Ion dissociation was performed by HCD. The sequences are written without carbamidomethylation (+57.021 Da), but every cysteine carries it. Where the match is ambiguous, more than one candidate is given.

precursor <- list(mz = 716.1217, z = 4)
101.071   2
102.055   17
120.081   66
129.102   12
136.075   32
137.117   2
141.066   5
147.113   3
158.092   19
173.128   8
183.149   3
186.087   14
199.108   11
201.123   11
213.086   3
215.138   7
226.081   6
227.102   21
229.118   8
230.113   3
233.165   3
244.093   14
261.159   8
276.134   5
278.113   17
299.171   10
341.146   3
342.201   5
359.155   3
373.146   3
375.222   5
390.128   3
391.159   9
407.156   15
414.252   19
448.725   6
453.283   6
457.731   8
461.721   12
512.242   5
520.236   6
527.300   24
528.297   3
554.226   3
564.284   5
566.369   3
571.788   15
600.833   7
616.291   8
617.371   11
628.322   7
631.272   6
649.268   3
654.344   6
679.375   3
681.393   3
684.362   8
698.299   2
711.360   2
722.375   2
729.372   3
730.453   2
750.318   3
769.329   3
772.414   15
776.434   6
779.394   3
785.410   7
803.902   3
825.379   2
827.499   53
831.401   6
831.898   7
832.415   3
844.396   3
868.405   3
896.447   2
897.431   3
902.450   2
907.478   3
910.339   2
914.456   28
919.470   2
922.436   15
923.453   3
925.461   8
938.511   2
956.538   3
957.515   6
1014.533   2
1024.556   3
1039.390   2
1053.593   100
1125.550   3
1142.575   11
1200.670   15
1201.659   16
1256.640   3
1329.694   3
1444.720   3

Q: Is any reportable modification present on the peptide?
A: The answer is no.

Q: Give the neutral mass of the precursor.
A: The value is 2860.458 Da, the product of (m/z − 1.00728) and 4.

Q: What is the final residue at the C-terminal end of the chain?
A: Asparagine (N)

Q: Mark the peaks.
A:
y2 +KN: 261.16
y6: 730.45
y7 +P: 827.50
y7²⁺: 414.25
y8 +E: 956.54
y9 +P: 1053.59
y9²⁺: 527.30
y10 +F: 1200.67
y10²⁺: 600.83
y11 +E: 1329.69
y12²⁺ +N: 722.38
y13²⁺ +Y: 803.90
b2 +NA: 186.09
b3 +L: 299.17
b6 +KQE: 684.36
b7 +T: 785.41
b8 +E: 914.46
b8²⁺: 457.73
b10 +VE: 1142.58
b10²⁺: 571.79
b11²⁺ +L: 628.32
b14²⁺ +YNE: 831.40
y3-NH3: 359.16
b8-H2O: 896.45
b8-NH3: 897.43
b8-H2O²⁺: 448.73
b10-NH3: 1125.55
a2: 158.09
int PE-CO: 199.11
int EV-CO: 201.12
int NE-H2O: 226.08
int PE: 227.10
int EV: 229.12
int NE: 244.09
int YN: 278.11
int VEL: 342.20
int NEF: 391.16
int YNE: 407.16
int ELYN: 520.24
int YNEF: 554.23
immonium Q: 101.07
immonium E: 102.06
immonium F: 120.08
immonium Y: 136.08
b14²⁺+i: 831.90

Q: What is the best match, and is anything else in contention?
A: NALKQETEVELYNEFPEPIKLDKN (0.99)

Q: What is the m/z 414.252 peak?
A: m/z 414.252: y7²⁺, the last 7 residues (PIKLDKN), charge 2+.

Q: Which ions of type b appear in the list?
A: b2, b3, b6, b7, b8, b10, b11 and b14.

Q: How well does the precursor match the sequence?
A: Theoretical m/z = 716.1196, thus error = +2.9 ppm.

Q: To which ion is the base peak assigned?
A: Peak m/z 1053.593 -> y9: the last 9 residues (PEPIKLDKN), charge 1+.